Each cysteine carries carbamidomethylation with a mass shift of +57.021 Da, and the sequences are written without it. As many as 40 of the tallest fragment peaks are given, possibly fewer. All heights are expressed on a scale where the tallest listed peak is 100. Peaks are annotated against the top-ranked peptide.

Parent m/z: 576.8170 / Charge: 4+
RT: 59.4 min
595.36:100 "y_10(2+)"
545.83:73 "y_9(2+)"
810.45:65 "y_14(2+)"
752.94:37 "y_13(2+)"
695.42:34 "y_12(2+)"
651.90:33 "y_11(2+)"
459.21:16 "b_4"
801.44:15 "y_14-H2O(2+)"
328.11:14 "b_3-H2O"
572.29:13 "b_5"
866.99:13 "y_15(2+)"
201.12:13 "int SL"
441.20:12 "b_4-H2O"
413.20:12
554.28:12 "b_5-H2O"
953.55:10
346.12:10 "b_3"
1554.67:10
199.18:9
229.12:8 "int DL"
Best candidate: ETDLLLDDSLVSIFGNRRLK (0.90)
Mods: none
Theoretical neutral mass: 2303.2485 Da
Explained intensity: 92%

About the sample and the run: The origin of the sample is Homo sapiens. The protease used was trypsin. Fragmentation by HCD.